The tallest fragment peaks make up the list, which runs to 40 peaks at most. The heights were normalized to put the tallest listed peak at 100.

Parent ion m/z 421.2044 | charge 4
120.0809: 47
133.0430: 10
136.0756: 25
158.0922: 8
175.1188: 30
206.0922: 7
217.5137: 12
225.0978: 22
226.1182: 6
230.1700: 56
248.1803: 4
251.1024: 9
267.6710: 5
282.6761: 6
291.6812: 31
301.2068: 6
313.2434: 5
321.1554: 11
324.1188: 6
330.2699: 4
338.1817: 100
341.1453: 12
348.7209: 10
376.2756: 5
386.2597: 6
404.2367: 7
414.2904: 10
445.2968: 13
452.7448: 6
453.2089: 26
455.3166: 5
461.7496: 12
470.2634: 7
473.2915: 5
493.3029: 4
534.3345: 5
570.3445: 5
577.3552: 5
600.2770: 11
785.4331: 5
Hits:
- HSK[+229.1629]PQDC[+57.0215]FDYR (prob. 99%)
PTMs: a TMT 6/10/11-plex tag on K3 and carbamidomethylation on C7
Chemical formula: C70[13C]4H109N20[15N]O22S
Error: +0.2 ppm
Matched intensity: 78%
Backbone bonds with an ion: 8 of 10
Observed mass: 1680.788 Da
Order not shown by the fragments: H1-S2, P4-Q5
Identified fragments: imm F = 120.0809, imm C(cam) = 133.0430, imm Y = 136.0756, y1-NH3 = 158.0922, y1 = 175.1188, b2 = 225.0978, int(PQ) = 226.1182, cleaved tag = 230.1700, b3-H2O 2+ = 282.6761, b3 2+ = 291.6812, y2-NH3 = 321.1554, y2 = 338.1817, int(PQD) = 341.1453, b5 2+ = 404.2367, int(SK[+229.1629]) = 445.2968, b6-H2O 2+ = 452.7448, y3 = 453.2089, int(K[+229.1629]P) = 455.3166, b6 2+ = 461.7496, y4 = 600.2770

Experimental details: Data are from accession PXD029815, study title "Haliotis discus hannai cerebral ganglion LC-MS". The biological material was derived from Haliotis discus hannai. Experimental condition: run type: fraction series; material: cerebral ganglion; time of day: 00:00 (group D) and 12:00 (group L) mixed in TMT set. Proteins were cut into peptides with trypsin. How were the spectra acquired? On LTQ FT, using HCD.